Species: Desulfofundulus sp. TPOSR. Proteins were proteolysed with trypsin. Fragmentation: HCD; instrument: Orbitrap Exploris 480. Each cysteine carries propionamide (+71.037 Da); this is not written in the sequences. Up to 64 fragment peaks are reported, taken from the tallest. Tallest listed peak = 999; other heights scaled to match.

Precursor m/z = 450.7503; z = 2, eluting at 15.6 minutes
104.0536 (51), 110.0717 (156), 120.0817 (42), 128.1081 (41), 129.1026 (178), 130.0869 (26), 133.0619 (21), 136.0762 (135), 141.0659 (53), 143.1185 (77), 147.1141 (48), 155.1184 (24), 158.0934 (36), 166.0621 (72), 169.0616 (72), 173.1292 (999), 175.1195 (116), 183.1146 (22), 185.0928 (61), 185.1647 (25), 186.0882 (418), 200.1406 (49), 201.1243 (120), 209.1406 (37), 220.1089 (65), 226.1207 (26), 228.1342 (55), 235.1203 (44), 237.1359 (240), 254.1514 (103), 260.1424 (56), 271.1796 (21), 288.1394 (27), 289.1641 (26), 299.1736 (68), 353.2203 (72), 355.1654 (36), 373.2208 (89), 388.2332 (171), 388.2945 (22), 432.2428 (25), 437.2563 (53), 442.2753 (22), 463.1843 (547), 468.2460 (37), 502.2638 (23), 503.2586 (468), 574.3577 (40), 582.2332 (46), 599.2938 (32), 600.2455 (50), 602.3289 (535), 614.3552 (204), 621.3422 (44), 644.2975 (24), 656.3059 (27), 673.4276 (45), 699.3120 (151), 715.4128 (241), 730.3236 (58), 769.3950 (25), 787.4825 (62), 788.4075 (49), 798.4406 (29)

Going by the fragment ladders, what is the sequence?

A neutral mass of 899.486 Da follows from the precursor at m/z 450.7503 with charge 2+.

In the y series, reading runs from the C-terminus and begins at water plus a proton (19.018):
y1 175.1195: +156.1017 = R
y2 289.1641: +114.0446 = N
y3 388.2332: +99.0691 = V
y4 503.2586: +115.0254 = D
y5 602.3289: +99.0703 = V
y6 715.4128: +113.0839 = L/I
Delta (MH+ - last y): 185.08 = possibly A + N, or G + Q

The b-ion series, read from the N-terminus, with a start of 1.007 (one proton):
b2 186.0882: +185.0809 = possibly A + N, or G + Q
b3 299.1736: +113.0854 = L/I

Reading, N- to C-terminus: [185.0809]LVDVNR (unresolved stretches are given as masses). Any L could be I.

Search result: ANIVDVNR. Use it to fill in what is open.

185.0809 Da is AN, whose residues add up to 185.080.
The peptide's calculated mass is 899.482 Da.

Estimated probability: 0.99
Peak labels:
a2	158.09
b2-NH3	169.06
y1	175.12
b2	186.09
a3	271.18
y2	289.16
b3	299.17
y3	388.23
y4	503.26
y5	602.33
y6	715.41